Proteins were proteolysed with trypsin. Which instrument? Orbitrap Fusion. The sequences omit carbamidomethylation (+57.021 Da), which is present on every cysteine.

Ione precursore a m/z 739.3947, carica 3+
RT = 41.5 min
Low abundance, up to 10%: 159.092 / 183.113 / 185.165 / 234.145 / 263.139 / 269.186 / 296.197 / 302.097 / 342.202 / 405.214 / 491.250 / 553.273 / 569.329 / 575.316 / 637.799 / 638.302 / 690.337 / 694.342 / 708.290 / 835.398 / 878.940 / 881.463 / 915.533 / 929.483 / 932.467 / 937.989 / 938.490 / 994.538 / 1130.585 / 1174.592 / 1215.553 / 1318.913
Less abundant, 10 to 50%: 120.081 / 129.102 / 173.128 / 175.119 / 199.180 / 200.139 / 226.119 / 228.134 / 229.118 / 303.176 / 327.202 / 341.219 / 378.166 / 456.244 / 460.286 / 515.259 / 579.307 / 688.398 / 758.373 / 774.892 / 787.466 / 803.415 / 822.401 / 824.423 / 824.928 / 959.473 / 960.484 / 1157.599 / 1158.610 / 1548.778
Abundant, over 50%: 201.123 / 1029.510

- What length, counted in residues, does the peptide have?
  18 residues long.

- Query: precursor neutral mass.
  The m/z less the proton mass (1.00728), all multiplied by 3, is 2215.162 Da.

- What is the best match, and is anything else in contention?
  DILNLVYDIKPELHTNYR 99%

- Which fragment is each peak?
  y1 at 175.12, y4 at 553.27, y5 at 690.34, y6 at 803.42, y8 at 1029.51, y8++ at 515.26, y9 at 1157.60, y9++ at 579.31, y12 at 1548.78, y12++ at 774.89, y13++ at 824.42, y15++ at 937.99, y16++ at 994.54, b2 at 229.12, b3 at 342.20, b4 at 456.24, b5 at 569.33, y15-NH3++ at 929.48, a2 at 201.12, int LN-CO at 200.14, int LN at 228.13, int VY at 263.14, int NLV at 327.20, int ILN at 341.22, int VYD at 378.17, int LVYD at 491.25, y13++ M+1 at 824.93, y15++ M+1 at 938.49, y9 M+1 at 1158.61

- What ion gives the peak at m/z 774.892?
  m/z 774.892: y12++, the last 12 residues (YDIKPELHTNYR), charge 2+.

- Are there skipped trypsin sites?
  Missed sites: 0.